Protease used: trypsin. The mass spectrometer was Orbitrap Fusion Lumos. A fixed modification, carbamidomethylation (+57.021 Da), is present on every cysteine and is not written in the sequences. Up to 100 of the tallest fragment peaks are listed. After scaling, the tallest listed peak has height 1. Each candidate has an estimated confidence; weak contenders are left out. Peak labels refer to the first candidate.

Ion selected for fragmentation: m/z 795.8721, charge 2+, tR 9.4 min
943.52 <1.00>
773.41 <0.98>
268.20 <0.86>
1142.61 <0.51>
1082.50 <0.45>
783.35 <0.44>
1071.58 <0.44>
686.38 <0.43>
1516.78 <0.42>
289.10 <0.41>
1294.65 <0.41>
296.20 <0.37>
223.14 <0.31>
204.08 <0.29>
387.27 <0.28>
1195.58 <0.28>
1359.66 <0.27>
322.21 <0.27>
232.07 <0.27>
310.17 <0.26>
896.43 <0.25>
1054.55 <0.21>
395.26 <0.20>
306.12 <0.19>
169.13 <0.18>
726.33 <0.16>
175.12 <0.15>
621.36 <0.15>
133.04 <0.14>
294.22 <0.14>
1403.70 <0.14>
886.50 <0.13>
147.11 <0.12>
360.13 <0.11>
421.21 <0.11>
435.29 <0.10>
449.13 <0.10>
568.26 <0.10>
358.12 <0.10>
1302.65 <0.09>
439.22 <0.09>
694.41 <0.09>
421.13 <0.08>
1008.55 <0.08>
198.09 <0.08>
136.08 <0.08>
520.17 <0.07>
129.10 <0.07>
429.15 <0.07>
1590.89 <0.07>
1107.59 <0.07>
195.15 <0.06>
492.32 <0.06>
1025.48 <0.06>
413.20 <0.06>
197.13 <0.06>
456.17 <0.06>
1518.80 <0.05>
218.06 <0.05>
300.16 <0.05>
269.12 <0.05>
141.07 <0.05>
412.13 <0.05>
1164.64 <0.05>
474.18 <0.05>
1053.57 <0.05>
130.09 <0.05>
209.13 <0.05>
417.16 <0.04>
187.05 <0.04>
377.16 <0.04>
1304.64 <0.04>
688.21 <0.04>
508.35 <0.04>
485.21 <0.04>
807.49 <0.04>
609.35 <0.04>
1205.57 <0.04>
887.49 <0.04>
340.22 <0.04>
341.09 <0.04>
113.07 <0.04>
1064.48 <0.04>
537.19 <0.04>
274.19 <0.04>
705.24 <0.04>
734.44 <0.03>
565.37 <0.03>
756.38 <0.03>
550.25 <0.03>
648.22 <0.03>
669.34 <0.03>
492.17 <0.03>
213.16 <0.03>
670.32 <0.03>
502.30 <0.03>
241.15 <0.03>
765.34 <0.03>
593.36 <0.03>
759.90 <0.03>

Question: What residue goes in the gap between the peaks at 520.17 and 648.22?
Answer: Measured gap 128.05 versus residue mass 128.06: a match to glutamine (Q).

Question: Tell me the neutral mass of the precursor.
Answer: It comes to 1589.730 Da, via (m/z − 1.00728) × 2.

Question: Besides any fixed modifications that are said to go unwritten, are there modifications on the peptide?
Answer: Nope.

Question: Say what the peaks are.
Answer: [(133.04, "a1"), (175.12, "y1"), (204.08, "a2"), (213.16, "internal-LV"), (218.06, "internal-GC"), (232.07, "b2"), (274.19, "y2"), (289.10, "b3"), (360.13, "internal-CAQ"), (387.27, "y3"), (413.20, "internal-PSDL"), (417.16, "internal-GCAQ"), (421.13, "a4"), (449.13, "b4"), (492.17, "a5"), (502.30, "y4"), (520.17, "b5"), (648.22, "b6"), (686.38, "y6"), (688.21, "b7-NH3"), (705.24, "b7"), (756.38, "y7-NH3"), (773.41, "y7"), (886.50, "y8"), (943.52, "y9"), (1053.57, "y10-H2O"), (1054.55, "y10-NH3"), (1071.58, "y10"), (1142.61, "y11"), (1302.65, "y12"), (1359.66, "y13")]

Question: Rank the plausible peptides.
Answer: CAGCAQGISPSDLVR
Certainty: 99%

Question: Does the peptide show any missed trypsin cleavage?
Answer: Count: 0.